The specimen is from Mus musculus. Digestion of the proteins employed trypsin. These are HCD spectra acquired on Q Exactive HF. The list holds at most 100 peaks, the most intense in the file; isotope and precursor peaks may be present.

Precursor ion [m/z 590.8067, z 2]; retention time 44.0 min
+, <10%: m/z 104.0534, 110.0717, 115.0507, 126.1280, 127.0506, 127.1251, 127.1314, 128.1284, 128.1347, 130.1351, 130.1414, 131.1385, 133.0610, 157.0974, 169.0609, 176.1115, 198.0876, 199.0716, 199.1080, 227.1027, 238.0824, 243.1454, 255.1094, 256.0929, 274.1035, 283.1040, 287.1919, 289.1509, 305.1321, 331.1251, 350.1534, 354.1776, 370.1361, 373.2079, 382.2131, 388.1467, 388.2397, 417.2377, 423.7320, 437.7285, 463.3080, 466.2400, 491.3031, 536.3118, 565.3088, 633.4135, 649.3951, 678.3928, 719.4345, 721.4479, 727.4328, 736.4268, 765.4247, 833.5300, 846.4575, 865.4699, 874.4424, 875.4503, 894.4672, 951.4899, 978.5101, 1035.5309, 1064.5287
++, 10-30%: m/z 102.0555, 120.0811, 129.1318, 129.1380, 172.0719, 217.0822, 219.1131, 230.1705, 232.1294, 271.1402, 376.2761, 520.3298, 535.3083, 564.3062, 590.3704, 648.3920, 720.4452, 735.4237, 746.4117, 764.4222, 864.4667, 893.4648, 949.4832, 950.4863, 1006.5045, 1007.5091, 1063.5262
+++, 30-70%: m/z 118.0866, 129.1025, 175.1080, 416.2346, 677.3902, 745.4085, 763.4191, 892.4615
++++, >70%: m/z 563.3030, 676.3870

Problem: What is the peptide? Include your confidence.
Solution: {"[+229.1629]-GEFLSEGGGV": "confident, 99%"}

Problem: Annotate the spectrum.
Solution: y1 +V = 118.09 | y2 +G = 175.11 | y3 +G = 232.13 | y4 +G = 289.15 | b1 +[+229.1629]-G = 287.19 | b2 +E = 416.23 | b3 +F = 563.30 | b4 +L = 676.39 | b5 +S = 763.42 | b6 +E = 892.46 | b7 +G = 949.48 | b8 +G = 1006.50 | b9 +G = 1063.53 | y2-H2O = 157.10 | y4-H2O = 271.14 | b5-H2O = 745.41 | a2 = 388.24 | a3 = 535.31 | a4 = 648.39 | a5 = 735.42 | a6 = 864.47 | a8 = 978.51 | a9 = 1035.53 | GG internal = 115.05 | GGG internal = 172.07 | SE-H2O internal = 199.07 | SE internal = 217.08 | SEG-H2O internal = 256.09 | SEG internal = 274.10 | SEGG internal = 331.13 | immonium E = 102.06 | immonium F = 120.08 | intact tag = 230.17 | tag reporter = 126.13 | tag reporter = 127.13 | tag reporter = 127.13 | tag reporter = 128.13 | tag reporter = 128.13 | tag reporter = 129.13 | tag reporter = 129.14 | tag reporter = 130.14 | tag reporter = 130.14 | tag reporter = 131.14 | y2+i = 176.11 | b2+i = 417.24 | a3+i = 536.31 | b3+i = 564.31 | b3+2i = 565.31 | a4+i = 649.40 | b4+i = 677.39 | b4+2i = 678.39 | a5+i = 736.43 | b5-H2O+i = 746.41 | b5+i = 764.42 | b5+2i = 765.42 | a6+i = 865.47 | b6+i = 893.46 | b6+2i = 894.47 | b7+i = 950.49 | b7+2i = 951.49 | b8+i = 1007.51 | b9+i = 1064.53

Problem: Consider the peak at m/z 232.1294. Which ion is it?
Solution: The signal at m/z 232.1294 corresponds to y3, namely the last 3 residues (GGV), charge 1+.

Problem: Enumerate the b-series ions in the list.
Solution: b1, b2, b3, b4, b5, b6, b7, b8 and b9.

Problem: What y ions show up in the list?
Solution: y1, y2, y3 and y4.